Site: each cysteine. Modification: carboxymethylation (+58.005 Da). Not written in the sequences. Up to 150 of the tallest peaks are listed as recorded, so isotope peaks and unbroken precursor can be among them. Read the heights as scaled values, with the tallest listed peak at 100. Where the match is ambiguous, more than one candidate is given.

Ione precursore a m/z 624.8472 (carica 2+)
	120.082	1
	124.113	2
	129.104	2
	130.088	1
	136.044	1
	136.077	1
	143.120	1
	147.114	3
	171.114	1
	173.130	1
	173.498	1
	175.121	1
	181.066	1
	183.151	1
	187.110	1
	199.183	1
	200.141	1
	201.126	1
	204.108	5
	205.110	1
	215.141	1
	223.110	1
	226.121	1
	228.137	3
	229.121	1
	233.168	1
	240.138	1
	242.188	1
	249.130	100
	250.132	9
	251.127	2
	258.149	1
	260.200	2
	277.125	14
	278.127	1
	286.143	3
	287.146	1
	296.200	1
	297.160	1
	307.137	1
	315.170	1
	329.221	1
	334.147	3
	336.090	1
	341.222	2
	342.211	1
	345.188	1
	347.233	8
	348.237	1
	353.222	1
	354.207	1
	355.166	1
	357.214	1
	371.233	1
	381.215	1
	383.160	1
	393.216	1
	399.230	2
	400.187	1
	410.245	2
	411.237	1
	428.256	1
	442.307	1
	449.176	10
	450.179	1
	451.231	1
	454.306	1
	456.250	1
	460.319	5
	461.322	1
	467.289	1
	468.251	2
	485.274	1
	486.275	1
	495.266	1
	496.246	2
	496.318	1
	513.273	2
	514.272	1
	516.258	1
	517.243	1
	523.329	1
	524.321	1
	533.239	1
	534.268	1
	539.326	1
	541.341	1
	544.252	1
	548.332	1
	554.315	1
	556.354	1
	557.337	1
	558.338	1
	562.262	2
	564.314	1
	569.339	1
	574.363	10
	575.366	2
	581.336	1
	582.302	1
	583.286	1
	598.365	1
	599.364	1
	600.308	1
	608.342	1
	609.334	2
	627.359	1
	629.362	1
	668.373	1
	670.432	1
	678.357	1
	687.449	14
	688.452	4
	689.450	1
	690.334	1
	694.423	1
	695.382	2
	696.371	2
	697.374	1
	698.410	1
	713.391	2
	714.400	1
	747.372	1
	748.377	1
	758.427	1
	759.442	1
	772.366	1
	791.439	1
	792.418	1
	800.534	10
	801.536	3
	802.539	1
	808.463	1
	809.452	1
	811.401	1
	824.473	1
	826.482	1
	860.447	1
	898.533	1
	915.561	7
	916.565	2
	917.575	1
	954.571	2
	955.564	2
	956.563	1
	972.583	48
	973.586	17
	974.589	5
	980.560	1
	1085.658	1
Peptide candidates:
1. M[Dioxidation]IGDIINLSLK: very likely, 85%
Modified residues: dioxidation on M1 | Calculated monoisotopic mass: 1247.6795 Da | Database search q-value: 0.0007 | Stretches of unproven order: M1-I2
Peak annotations: 129.104 is y1-H2O, 130.088 is y1-NH3, 136.044 is a1, 143.120 is int(IG-CO), 147.114 is y1, 171.114 is int(IG), 173.130 is int(LS-CO), 200.141 is int(IN-CO), 201.126 is int(LS), 228.137 is int(IN), 229.121 is int(DI), 242.188 is y2-H2O, 249.130 is a2, 250.132 is a2+i, 260.200 is y2, 277.125 is b2, 278.127 is b2+i, 286.143 is int(IGD), 287.146 is int(IGD)+i, 297.160 is int(NLS-H2O), 315.170 is int(NLS), 329.221 is y3-H2O, 334.147 is b3, 341.222 is int(IIN), 347.233 is y3, 348.237 is y3+i, 399.230 is int(IGDI), 428.256 is int(INLS), 442.307 is y4-H2O, 449.176 is b4, 450.179 is b4+i, 454.306 is int(IINL), 456.250 is int(DIIN), 460.319 is y4, 461.322 is y4+i, 534.268 is a5, 544.252 is b5-H2O, 556.354 is y5-H2O, 557.337 is y5-NH3, 558.338 is y5-NH3+i, 562.262 is b5, 574.363 is y5, 575.366 is y5+i, 687.449 is y6, 688.452 is y6+i, 689.450 is y6+2i, 772.366 is b7-NH3, 800.534 is y7, 801.536 is y7+i, 802.539 is y7+2i, 898.533 is y8-NH3, 915.561 is y8, 916.565 is y8+i, 917.575 is y8+2i, 954.571 is y9-H2O, 972.583 is y9, 973.586 is y9+i, 974.589 is y9+2i

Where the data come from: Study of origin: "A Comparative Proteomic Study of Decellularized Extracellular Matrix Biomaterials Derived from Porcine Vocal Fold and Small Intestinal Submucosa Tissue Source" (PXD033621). Sample source (organism): Sus scrofa. The study compares the proteomes of decellularized extracellular matrix (dECM) biomaterials from two porcine tissue sources. Native vocal fold tissue, vocal fold dECM, and a commercial small intestinal submucosa dECM were each analysed in six runs. Sample conditions: material: small intestinal submucosa; treatment: decellularized (commercial). For digestion, trypsin was used. Instrument used: Orbitrap Fusion.